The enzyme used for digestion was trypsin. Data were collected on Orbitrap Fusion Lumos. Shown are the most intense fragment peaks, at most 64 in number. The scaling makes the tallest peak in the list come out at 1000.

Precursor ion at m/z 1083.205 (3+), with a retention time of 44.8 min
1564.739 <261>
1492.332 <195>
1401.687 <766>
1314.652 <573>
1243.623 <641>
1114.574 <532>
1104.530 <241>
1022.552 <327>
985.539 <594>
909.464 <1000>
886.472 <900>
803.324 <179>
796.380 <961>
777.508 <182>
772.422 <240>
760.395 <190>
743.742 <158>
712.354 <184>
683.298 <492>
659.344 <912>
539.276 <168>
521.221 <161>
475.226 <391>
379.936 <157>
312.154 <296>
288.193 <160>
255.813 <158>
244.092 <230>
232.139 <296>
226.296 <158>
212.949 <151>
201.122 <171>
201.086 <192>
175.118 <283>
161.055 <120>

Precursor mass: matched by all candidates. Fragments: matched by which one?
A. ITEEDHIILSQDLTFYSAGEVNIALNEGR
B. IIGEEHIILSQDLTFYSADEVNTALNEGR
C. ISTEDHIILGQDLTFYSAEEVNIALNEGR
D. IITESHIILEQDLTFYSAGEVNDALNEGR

ISTEDHIILGQDLTFYSAEEVNIALNEGR, choice C. b and y ions matched to peaks: 8 for A, 5 for B, 17 for C and 4 for D.

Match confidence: almost certain, 98%
Labelled peaks: 175.118 -> y1+ | 232.139 -> y2+ | 475.226 -> y4+ | 659.344 -> y6+ | 772.422 -> y7+ | 886.472 -> y8+ | 985.539 -> y9+ | 1114.574 -> y10+ | 1243.623 -> y11+ | 1314.652 -> y12+ | 1401.687 -> y13+ | 1564.739 -> y14+ | 201.122 -> b2+ | 683.298 -> b6+ | 796.380 -> b7+ | 909.464 -> b8+ | 1022.552 -> b9+ | 1104.530 -> y20-H2O++ | 760.395 -> b14-NH3++ | 201.086 -> int(AE) | 244.092 -> int(QD)